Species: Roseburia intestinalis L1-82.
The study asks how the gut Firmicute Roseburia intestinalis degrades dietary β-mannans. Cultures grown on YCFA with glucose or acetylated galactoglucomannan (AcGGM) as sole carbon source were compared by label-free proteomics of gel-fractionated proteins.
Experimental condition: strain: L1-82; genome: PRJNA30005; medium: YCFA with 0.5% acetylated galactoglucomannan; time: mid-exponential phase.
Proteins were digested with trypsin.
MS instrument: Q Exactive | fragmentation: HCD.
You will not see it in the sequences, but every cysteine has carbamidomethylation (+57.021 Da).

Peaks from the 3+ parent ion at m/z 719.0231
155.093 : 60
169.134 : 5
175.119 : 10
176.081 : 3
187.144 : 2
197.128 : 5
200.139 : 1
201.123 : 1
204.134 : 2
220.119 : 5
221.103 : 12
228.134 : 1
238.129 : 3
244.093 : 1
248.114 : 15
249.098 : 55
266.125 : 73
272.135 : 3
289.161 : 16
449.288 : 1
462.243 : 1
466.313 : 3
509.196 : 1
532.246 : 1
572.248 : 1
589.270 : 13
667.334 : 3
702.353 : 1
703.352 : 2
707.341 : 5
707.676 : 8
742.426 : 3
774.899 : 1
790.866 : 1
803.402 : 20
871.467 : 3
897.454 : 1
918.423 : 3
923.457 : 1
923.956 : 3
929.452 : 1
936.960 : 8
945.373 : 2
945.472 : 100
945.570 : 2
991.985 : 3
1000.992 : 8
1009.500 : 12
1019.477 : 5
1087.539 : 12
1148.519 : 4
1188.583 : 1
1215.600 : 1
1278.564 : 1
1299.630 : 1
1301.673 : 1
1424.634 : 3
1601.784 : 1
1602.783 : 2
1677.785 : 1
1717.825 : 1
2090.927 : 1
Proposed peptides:
* HQPVIRFEETDTLGNENR (confidence 0.99)
Modifications: none; Intensity explained: 72%; Cleavages seen: 14 of 17; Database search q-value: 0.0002; Protein match: dUTP diphosphatase (dut, C7GGC8); Protein positions: 120-137; Species: Roseburia intestinalis; Neutral mass: 2154.047 Da
Marked peaks: 945.472 is y16²⁺; 266.125 is b2; 249.098 is b2-NH3; 803.402 is y7; 289.161 is y2; 248.114 is b2-H2O; 589.270 is y5; 1009.500 is y17²⁺; 175.119 is y1; 1000.992 is y17-NH3²⁺; 936.960 is y16-NH3²⁺; 169.134 is int. PV-CO; 1019.477 is y9; 197.128 is int. PV; 1148.519 is y10; 742.426 is int. PVIRFE; 918.423 is y8; 1424.634 is y12; 466.313 is int. PVIR; 238.129 is a2; 272.135 is y2-NH3; 702.353 is y6; 532.246 is y4; 244.093 is int. NE; 790.866 is y13²⁺; 774.899 is b13-H2O²⁺; 572.248 is y5-NH3; 462.243 is b4